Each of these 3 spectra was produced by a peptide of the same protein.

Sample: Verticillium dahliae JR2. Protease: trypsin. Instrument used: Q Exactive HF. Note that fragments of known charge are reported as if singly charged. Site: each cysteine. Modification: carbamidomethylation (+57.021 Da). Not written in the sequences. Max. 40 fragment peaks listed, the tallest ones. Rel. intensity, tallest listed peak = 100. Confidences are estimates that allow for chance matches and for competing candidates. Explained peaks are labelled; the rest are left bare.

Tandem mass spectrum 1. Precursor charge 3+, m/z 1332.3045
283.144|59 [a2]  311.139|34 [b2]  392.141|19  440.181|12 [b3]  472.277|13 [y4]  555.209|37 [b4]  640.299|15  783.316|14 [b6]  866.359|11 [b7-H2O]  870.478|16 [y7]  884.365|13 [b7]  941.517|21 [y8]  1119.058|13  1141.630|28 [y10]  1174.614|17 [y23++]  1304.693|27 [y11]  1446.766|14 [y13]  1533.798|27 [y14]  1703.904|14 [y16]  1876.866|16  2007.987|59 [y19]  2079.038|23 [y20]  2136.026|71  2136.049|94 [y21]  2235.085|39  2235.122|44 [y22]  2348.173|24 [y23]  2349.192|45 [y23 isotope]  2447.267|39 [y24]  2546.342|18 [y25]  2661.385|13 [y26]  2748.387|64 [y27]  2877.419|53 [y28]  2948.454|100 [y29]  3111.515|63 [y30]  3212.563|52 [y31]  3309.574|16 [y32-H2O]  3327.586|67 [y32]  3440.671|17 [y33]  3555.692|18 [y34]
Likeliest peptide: YFEDLDTYAESDVVIVGAGSCGLSAAYSLANQRPDLK
Reliability: near certain

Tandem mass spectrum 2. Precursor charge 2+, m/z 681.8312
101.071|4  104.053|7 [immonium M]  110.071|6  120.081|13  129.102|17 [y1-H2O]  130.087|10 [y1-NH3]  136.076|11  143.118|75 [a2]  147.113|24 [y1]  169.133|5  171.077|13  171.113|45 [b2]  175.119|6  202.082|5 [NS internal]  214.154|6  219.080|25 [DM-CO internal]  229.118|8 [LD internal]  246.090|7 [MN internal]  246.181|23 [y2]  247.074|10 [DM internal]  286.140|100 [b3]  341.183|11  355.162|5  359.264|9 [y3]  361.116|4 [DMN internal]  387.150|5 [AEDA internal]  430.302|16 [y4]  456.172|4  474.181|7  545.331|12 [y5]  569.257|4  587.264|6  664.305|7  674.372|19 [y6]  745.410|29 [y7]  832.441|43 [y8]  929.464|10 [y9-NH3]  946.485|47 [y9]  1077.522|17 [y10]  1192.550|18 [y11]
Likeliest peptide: GLDMNSAEDAIVK
Reliability: near certain

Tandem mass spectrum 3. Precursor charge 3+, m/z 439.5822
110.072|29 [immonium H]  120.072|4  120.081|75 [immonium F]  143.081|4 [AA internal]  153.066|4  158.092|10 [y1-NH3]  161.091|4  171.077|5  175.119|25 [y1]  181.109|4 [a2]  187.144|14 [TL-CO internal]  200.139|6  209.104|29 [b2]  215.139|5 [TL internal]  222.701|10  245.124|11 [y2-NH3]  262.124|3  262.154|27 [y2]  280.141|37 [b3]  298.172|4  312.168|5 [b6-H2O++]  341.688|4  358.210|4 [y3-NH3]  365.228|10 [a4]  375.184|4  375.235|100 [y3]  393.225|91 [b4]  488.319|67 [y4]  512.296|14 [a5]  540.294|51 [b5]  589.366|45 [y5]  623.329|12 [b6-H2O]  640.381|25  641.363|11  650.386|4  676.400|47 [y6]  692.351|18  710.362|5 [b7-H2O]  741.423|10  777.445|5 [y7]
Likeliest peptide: HAALFTSTLLSR
Reliability: near certain

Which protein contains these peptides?
Thiamine thiazole synthase (thi4, U6EAH4).

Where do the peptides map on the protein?
YFEDLDTYAESDVVIVGAGSCGLSAAYSLANQRPDLK (60-96), HAALFTSTLLSR (148-159), GLDMNSAEDAIVK (250-262).

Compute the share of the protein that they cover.
In residues: 62 of 336, or 18%.